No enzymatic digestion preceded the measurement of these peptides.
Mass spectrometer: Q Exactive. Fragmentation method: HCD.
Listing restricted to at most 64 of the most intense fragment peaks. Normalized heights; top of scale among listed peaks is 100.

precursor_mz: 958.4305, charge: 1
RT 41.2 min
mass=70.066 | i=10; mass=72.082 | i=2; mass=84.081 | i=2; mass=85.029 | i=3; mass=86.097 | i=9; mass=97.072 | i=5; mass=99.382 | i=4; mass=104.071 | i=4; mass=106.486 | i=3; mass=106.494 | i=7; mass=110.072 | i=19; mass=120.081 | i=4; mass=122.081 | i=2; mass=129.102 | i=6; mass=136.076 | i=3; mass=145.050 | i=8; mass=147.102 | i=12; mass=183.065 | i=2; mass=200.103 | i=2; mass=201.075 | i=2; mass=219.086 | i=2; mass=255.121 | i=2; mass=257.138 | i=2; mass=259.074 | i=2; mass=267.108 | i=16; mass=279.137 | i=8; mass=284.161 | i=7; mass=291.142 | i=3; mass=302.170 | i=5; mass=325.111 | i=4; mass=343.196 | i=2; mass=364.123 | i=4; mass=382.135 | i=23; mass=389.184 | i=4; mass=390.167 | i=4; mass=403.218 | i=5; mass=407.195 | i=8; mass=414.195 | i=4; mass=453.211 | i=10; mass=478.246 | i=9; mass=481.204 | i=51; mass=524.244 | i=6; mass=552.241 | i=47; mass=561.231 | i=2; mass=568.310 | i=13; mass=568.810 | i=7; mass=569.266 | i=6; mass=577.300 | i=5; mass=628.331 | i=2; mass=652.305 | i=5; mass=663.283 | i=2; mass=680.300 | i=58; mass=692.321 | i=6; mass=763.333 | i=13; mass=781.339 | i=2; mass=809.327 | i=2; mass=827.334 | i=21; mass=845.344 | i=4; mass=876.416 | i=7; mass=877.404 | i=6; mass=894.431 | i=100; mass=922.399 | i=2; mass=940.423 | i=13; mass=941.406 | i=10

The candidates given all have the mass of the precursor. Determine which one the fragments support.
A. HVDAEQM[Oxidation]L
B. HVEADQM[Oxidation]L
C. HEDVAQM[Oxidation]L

Answer: C (HEDVAQM[Oxidation]L). The number of matched b and y ions is 5 for A, 5 for B and 10 for C.

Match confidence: confident
Ion assignments: 894.431 (parent-CH4SO), 680.300 (b_6), 481.204 (b_4), 552.241 (b_5), 382.135 (b_3), 827.334 (b_7), 110.072 (immonium H), 267.108 (b_2), 763.333 (b_7-CH4SO), 940.423 (parent-H2O), 453.211 (a_4), 941.406 (parent-NH3), 86.097 (immonium L/I), 279.137 (y_2), 407.195 (y_3), 524.244 (a_5), 692.321 (y_6), 652.305 (a_6), 577.300 (y_5), 389.184 (y_3-H2O), 414.195 (int. DVAQ), 72.082 (immonium V), 809.327 (b_7-H2O), 343.196 (y_3-CH4SO), 628.331 (y_6-CH4SO), 200.103 (int. AQ)